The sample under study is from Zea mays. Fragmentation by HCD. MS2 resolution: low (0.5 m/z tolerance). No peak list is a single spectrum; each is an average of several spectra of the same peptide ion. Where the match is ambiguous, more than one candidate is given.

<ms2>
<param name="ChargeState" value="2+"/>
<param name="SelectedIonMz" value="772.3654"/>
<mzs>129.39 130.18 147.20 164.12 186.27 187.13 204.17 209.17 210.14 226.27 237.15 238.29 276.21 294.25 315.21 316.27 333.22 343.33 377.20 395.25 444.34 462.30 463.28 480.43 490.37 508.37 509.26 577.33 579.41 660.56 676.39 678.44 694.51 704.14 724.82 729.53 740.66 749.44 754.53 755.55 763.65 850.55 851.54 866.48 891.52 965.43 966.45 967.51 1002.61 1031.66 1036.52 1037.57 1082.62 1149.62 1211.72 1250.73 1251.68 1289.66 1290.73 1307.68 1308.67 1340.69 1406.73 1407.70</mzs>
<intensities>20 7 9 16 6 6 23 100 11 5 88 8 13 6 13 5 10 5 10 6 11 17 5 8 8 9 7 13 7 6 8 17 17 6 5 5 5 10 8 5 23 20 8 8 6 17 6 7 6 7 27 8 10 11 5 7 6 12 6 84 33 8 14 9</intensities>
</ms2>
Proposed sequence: HVGTIADTATDEEGK
Conf.: 99%
Elemental formula: C63H102N18O27 | Matched intensity: 83% | Backbone bonds with an ion: 14 of 14 | Residues whose order the peaks leave open: none
Annotated peaks:
209.17: a2
237.15: b2
1307.68: y13
1308.67: y13+i
1036.52: y10
204.17: y2
763.65: prec-H2O(2+)
850.55: y8
965.43: y9
462.30: y4
678.44: y6
694.51: b7
1406.73: y14
276.21: b3-H2O
577.33: y5
315.21: y3-H2O
1289.66: y13-H2O
444.34: y4-H2O
1149.62: y11
377.20: b4-H2O
1082.62: b11
749.44: y7
333.22: y3
147.20: y1
508.37: b5
1407.70: y14+i
676.39: b7-H2O
1037.57: y10+i
866.48: b9
1340.69: b13
851.54: y8+i
490.37: b5-H2O
480.43: a5
967.51: b10
579.41: b6
1250.73: y12
966.45: y9+i
704.14: y14(2+)
186.27: y2-H2O
395.25: b4
1251.68: y12+i
294.25: b3
463.28: y4+i
1211.72: b12